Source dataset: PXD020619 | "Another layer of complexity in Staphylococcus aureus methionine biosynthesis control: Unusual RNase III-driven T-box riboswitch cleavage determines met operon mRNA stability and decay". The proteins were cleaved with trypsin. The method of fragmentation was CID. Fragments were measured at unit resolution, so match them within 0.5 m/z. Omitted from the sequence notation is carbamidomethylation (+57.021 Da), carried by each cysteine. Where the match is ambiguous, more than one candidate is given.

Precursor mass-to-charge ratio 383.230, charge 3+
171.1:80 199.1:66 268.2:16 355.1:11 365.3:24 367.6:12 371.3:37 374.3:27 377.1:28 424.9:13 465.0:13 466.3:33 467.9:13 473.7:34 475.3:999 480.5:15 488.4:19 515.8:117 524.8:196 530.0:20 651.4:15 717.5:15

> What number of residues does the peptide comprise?
Residues: 10.

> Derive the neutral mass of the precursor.
1146.668 Da [(m/z − 1.00728) × 3].

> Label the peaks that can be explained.
y6 717.5, y8^2+ 475.3, y9^2+ 524.8, b2 199.1, y8-H2O^2+ 466.3, y9-H2O^2+ 515.8, a2 171.1

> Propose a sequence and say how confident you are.
1. VVTMTIK(+8)PDK(+8) 99%

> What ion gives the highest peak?
The ion at m/z 475.3 is y8^2+, corresponding to the last 8 residues (TMTIKPDK), charge 2+.

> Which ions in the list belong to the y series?
y6, y8 and y9.